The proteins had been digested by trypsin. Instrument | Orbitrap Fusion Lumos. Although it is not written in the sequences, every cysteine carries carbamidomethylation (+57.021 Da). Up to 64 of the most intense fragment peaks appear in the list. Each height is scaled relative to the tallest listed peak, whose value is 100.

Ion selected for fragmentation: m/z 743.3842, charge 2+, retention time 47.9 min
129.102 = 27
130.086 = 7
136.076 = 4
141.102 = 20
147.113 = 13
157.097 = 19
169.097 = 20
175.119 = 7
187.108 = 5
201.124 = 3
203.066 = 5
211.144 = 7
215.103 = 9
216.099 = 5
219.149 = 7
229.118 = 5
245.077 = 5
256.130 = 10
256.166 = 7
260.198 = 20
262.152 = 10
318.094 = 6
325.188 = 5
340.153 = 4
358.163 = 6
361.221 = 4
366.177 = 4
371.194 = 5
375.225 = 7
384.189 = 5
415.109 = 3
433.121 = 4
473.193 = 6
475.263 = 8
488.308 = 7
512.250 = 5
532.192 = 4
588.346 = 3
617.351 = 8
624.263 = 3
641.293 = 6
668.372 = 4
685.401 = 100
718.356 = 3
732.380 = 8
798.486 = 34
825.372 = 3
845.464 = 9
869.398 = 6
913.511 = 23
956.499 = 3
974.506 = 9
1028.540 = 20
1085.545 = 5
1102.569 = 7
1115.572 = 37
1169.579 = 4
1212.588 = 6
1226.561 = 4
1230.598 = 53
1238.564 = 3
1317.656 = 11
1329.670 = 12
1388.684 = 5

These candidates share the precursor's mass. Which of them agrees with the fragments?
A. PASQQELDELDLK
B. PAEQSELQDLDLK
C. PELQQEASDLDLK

Pick A, PASQQELDELDLK.

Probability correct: 0.90
Matched peaks:
129.102,y1-H2O
130.086,y1-NH3
141.102,a2
147.113,y1
169.097,b2
256.130,b3
260.198,y2
340.153,internal ELD-H2O
358.163,internal ELD
366.177,b4-H2O
371.194,internal QEL
375.225,y3
384.189,b4
473.193,internal DELD
488.308,y4
512.250,b5
617.351,y5
624.263,b6-NH3
641.293,b6
732.380,y6
845.464,y7
869.398,b8
956.499,y8-H2O
974.506,y8
1085.545,y9-NH3
1102.569,y9
1226.561,b11
1317.656,y11
1388.684,y12